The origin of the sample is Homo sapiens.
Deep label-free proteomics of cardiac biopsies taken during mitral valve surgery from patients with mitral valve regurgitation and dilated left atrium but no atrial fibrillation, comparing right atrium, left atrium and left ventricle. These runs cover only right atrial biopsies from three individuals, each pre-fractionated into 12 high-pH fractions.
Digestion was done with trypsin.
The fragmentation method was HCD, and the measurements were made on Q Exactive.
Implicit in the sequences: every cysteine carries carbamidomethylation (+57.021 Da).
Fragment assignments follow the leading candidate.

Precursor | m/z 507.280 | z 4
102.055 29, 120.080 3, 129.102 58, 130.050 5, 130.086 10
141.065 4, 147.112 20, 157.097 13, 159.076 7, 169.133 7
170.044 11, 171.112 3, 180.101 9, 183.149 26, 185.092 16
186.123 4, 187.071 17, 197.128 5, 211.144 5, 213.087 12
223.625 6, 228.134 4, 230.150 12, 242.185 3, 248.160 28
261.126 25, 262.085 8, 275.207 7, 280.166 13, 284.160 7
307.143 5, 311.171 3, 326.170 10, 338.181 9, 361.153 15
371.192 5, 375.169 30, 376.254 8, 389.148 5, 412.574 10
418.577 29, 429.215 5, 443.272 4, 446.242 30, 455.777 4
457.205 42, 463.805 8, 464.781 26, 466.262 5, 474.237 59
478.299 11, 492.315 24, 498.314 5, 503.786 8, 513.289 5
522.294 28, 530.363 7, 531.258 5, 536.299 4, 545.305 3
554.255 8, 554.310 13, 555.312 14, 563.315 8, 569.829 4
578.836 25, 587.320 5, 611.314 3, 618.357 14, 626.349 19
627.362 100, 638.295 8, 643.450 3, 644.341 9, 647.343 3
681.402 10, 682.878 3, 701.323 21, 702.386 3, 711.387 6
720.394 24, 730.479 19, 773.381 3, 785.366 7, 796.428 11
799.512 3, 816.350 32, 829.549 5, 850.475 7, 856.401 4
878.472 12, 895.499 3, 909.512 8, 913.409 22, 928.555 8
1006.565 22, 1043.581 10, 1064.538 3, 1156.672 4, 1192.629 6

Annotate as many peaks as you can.
147.112 = y1, 248.160 = y2, 376.254 = y3, 799.512 = y7, 928.555 = y8, 464.781 = y8^2, 1043.581 = y9, 522.294 = y9^2, 1156.672 = y10, 578.836 = y10^2, 627.362 = y11^2, 418.577 = y11^3, 720.394 = y13^2, 261.126 = b2, 375.169 = b3, 474.237 = b4, 587.320 = b5, 644.341 = b6, 773.381 = b7, 129.102 = y1-H2O, 130.086 = y1-NH3, 230.150 = y2-H2O, 455.777 = y8-H2O^2, 513.289 = y9-H2O^2, 569.829 = y10-H2O^2, 618.357 = y11-H2O^2, 682.878 = y12-H2O^2, 711.387 = y13-H2O^2, 197.128 = b2-CH4SO, 311.171 = b3-CH4SO, 446.242 = a4, 159.076 = internal-GE-CO, 171.112 = internal-IG, 183.149 = internal-PI-CO, 187.071 = internal-GE, 211.144 = internal-PI, 242.185 = internal-IK, 262.085 = internal-M[+15.9949]N, 326.170 = internal-PID, 361.153 = internal-M[+15.9949]NV, 611.314 = internal-PIDER, 102.055 = imm(E)

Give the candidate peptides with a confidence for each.
1. IM[+15.9949]NVIGEPIDERGPIKTK, 0.99

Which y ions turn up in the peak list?
y1, y2, y3, y7, y8, y9, y10, y11 and y13.

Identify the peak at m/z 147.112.
The ion at m/z 147.112 is y1, corresponding to the last residue (K), charge 1+.

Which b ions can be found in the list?
b2, b3, b4, b5, b6 and b7.

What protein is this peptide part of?
ATP synthase F(1) complex subunit beta, mitochondrial (ATP5F1B, P06576), residues 144 to 161.